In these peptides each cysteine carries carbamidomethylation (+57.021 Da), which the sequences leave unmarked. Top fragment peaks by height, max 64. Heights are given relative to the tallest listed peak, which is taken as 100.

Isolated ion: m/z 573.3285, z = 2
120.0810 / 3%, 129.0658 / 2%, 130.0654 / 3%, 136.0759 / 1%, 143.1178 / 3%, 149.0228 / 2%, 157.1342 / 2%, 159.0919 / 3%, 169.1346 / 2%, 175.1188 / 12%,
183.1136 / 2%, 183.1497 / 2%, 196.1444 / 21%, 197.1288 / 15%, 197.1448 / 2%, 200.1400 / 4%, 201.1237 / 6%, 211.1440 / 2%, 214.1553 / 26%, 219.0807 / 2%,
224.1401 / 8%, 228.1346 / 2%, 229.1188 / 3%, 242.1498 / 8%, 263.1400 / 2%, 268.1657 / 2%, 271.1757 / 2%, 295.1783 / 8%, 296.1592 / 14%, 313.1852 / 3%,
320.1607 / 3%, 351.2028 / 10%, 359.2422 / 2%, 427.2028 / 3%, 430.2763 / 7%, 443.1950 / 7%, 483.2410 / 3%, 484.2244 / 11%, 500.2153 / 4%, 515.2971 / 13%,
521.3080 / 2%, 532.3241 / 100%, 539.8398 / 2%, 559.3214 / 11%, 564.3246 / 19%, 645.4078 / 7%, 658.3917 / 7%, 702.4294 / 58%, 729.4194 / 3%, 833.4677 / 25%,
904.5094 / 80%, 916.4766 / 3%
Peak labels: y1+ 175.1188, y4+ 532.3241, y5+ 645.4078, y6+ 702.4294, y7+ 833.4677, y8+ 904.5094, b2+ 242.1498, b3+ 313.1852, y4-NH3+ 515.2971, b2-H2O+ 224.1401, b3-H2O+ 295.1783, b3-NH3+ 296.1592, b4-NH3+ 427.2028, b5-H2O+ 483.2410, b5-NH3+ 484.2244, a2+ 214.1553, p-H2O++ 564.3246, internal IP-CO 183.1497, internal IP 211.1440, internal GIP 268.1657, immonium F 120.0810
Rank 1: QIAMGIPLFR
Conf.: high, 99%
Monoisotopic mass: 1144.6427 Da; Precursor error: -0.2 ppm; Intensity explained: 74%; Bond coverage: 6 of 9; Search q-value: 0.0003; Protein: Acetyl-CoA carboxylase 1 (Acaca, Q5SWU9); Location: 462-471; Residues whose order the peaks leave open: Q1-I2, P7-F9

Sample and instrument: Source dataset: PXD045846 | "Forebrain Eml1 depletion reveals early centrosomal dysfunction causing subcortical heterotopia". Organism of origin: Mus musculus. Digestion protease: trypsin. Peptides were fragmented with HCD and the spectra were recorded on Q Exactive.